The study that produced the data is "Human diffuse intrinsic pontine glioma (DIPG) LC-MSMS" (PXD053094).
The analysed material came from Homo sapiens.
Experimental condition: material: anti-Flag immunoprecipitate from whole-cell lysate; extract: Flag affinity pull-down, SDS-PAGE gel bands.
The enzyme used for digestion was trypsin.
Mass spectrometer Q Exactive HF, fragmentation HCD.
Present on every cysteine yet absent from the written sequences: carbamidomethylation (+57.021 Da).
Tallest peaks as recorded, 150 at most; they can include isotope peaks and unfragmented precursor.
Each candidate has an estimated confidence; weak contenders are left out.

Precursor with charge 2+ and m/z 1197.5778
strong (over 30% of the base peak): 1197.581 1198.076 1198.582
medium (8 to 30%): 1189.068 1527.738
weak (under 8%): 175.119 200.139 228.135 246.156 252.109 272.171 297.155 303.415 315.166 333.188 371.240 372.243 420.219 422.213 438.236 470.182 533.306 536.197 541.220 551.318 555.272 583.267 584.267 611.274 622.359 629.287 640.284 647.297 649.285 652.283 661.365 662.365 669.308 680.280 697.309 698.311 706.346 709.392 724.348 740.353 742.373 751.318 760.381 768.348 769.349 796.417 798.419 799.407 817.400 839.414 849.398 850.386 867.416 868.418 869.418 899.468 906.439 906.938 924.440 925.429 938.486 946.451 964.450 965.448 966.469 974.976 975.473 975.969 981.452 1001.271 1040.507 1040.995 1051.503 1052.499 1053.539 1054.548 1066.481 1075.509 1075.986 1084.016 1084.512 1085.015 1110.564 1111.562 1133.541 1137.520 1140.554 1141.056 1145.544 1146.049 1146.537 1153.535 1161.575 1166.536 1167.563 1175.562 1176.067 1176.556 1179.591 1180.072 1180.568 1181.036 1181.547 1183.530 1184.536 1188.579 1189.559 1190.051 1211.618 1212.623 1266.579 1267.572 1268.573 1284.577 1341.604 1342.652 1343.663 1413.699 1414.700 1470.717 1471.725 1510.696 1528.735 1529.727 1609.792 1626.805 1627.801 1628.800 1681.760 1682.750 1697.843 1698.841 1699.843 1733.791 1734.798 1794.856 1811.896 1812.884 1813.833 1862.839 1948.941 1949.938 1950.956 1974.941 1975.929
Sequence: NISMHNAVGGAMTGPGTHQLSSAR
Chance of being right: 0.99
Modified residues: none; Chemical formula: C97H160N34O33S2; Calculated monoisotopic mass: 2393.1328 Da; Precursor error: +3.4 ppm; Protein: Cyclic AMP-responsive element-binding protein 5 (CREB5, Q02930); Residues: 98-121
Peaks accounted for:
175.119	y1
246.156	y2
333.188	y3
420.219	y4
533.306	y5
661.365	y6
798.419	y7
899.468	y8
1053.539	y10
1110.564	y11
1211.618	y12
1342.652	y13
1413.699	y14
1470.717	y15
1527.738	y16
1626.805	y17
1697.843	y18
1811.896	y19
906.439	y19++
1948.941	y20
974.976	y20++
1040.507	y21++
1084.016	y22++
1140.554	y23++
228.135	b2
315.166	b3
583.267	b5
697.309	b6
768.348	b7
867.416	b8
924.440	b9
981.452	b10
1052.499	b11
1183.530	b12
1284.577	b13
1341.604	b14
1733.791	b18
1974.941	b20
938.486	y9-H2O
1510.696	y16-NH3
1609.792	y17-NH3
1794.856	y19-NH3
966.469	y20-NH3++
1075.509	y22-NH3++
297.155	b3-H2O
680.280	b6-NH3
751.318	b7-NH3
849.398	b8-H2O
850.386	b8-NH3
1266.579	b13-H2O
1267.572	b13-NH3
1066.481	b22-NH3++
200.139	a2
555.272	a5
740.353	a7
1188.579	prec-H2O++
1189.068	prec-NH3++
1197.581	prec++
252.109	int. HN
422.213	int. HNAV
470.182	int. SMHN
584.267	b5 M+1
662.365	y6 M+1
698.311	b6 M+1
769.349	b7 M+1
868.418	b8 M+1
869.418	b8 M+2
906.938	y19++ M+1
975.473	y20++ M+1
975.969	y20++ M+2
1054.548	y10 M+1
1084.512	y22++ M+1
1085.015	y22++ M+2
1111.562	y11 M+1
1141.056	y23++ M+1
1184.536	b12 M+1
1189.559	prec-NH3++ M+1
1190.051	prec-NH3++ M+2
1198.076	prec++ M+1
1198.582	prec++ M+2
1212.623	y12 M+1
1268.573	b13-NH3 M+1
1343.663	y13 M+1
1414.700	y14 M+1
1471.725	y15 M+1
1528.735	y16 M+1
1529.727	y16 M+2
1627.801	y17 M+1
1628.800	y17 M+2
1698.841	y18 M+1
1699.843	y18 M+2
1734.798	b18 M+1
1949.938	y20 M+1
1950.956	y20 M+2
1975.929	b20 M+1